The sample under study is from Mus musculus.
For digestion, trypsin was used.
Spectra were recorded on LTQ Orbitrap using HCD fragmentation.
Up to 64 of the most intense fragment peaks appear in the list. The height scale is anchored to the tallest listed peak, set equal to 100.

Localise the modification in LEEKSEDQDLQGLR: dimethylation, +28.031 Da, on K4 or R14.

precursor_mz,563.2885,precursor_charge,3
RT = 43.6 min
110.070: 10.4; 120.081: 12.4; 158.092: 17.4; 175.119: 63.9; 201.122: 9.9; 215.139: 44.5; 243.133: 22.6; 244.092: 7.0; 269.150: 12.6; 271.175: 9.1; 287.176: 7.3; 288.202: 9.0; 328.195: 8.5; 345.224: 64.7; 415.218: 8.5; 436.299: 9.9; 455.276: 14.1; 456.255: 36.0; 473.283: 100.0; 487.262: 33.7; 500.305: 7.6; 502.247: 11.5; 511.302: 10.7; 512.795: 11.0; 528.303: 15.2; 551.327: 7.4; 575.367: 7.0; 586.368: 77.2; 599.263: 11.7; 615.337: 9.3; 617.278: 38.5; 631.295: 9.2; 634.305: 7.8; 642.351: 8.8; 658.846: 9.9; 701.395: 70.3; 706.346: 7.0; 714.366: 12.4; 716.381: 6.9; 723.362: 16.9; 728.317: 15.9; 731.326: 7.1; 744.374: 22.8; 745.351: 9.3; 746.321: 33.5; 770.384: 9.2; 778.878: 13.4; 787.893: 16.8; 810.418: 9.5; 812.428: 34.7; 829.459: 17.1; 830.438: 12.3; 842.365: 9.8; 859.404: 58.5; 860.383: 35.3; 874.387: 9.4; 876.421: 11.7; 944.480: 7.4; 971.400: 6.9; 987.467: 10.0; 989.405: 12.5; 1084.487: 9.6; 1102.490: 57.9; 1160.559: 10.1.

The site is K4: LEEK[+28.0313]SEDQDLQGLR. y4 at 473.283, y5 at 586.368 and y6 at 701.395 can be explained by K4 but not by R14.

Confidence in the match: very likely, 90%
Marked peaks: 473.283 y4 | 586.368 y5 | 701.395 y6 | 345.224 y3 | 175.119 y1 | 859.404 b7 | 1102.490 b9 | 215.139 a2 | 456.255 y4-NH3 | 812.428 y7-NH3 | 744.374 b6 | 243.133 b2 | 158.092 y1-NH3 | 829.459 y7 | 723.362 y12(2+) | 787.893 y13(2+) | 528.303 b4 | 455.276 y4-H2O | 778.878 y13-H2O(2+) | 714.366 y12-H2O(2+) | 502.247 internal EEK[+28.0313]S | 1160.559 y10 | 987.467 b8 | 658.846 y11(2+) | 842.365 b7-NH3 | 1084.487 b9-H2O | 615.337 b5 | 271.175 y2-NH3 | 288.202 y2 | 415.218 internal EEK[+28.0313] | 328.195 y3-NH3 | 500.305 a4 | 944.480 y8 | 244.092 internal DQ | 716.381 a6